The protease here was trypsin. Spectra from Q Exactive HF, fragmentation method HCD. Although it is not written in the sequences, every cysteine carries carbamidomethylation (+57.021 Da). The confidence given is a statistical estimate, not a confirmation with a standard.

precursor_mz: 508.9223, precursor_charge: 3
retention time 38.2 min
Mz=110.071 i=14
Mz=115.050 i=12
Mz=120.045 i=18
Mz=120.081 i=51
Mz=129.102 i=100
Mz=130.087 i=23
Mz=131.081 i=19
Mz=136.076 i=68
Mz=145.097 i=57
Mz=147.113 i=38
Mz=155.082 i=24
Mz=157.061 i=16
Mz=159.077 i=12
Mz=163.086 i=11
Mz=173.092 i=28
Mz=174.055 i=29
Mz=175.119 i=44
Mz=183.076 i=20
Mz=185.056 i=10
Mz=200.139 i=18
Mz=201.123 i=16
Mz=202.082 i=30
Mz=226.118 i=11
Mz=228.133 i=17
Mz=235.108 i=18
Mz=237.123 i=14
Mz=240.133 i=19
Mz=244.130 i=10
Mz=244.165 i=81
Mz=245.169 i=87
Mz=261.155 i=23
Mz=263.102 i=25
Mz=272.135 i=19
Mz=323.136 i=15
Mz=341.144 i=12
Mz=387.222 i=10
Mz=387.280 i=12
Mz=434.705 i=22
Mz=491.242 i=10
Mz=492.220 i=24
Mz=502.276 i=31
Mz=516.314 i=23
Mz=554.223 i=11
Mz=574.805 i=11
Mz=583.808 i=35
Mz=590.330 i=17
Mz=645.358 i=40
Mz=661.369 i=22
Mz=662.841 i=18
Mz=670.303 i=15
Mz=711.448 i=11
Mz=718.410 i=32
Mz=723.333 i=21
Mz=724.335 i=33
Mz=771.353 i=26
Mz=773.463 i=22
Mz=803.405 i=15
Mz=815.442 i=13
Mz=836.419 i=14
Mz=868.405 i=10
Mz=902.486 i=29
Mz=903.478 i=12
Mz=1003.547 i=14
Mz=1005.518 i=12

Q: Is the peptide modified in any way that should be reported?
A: No, there is none to report.

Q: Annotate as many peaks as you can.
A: 175.12 y1 +R, 516.31 y4 +EVI, 645.36 y5 +E, 773.46 y6 +K, 902.49 y7 +E, 1003.55 y8 +T, 502.28 y8^2, 583.81 y9^2 +Y, 662.84 y11^2 +GT, 574.81 y9-H2O^2, 183.08 b2-H2O, 341.14 b4-H2O, 173.09 a2, 136.08 imm Y

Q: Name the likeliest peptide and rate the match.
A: EAGTYTEKEEVIR
Conf.: near certain, 99%

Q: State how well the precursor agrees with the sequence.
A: Calculated m/z: 508.9229; error: -1.1 ppm.

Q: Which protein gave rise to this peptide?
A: Beta-hexosaminidase bacterial type N-terminal domain-containing protein (PBR_1224, D8DV24), residues 713 to 725.